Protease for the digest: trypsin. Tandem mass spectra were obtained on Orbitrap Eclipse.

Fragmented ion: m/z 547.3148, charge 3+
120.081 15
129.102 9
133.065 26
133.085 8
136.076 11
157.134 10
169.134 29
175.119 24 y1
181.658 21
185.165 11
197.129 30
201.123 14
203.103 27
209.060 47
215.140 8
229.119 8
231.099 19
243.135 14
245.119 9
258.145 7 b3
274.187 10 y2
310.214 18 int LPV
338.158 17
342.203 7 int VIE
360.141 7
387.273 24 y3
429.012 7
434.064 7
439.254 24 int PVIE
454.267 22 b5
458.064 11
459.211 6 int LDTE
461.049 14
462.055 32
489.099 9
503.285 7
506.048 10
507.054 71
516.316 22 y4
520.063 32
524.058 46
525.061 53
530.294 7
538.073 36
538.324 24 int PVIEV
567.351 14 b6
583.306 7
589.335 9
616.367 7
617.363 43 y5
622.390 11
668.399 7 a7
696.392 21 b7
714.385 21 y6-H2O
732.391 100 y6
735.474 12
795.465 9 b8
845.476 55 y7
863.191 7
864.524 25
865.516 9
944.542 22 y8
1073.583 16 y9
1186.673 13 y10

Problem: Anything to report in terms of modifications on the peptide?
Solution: The answer is no.

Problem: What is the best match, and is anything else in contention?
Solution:
1. SGLPVIEVLDTELVR (99%)

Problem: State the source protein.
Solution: HTH-type transcriptional regulator Rv3575c (Rv3575c, P96857), residues 337 to 351.

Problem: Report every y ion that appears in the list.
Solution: y1, y2, y3, y4, y5, y6, y7, y8, y9 and y10.

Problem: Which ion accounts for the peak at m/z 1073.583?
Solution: The ion at m/z 1073.583 is y9, corresponding to the last 9 residues (EVLDTELVR), charge 1+.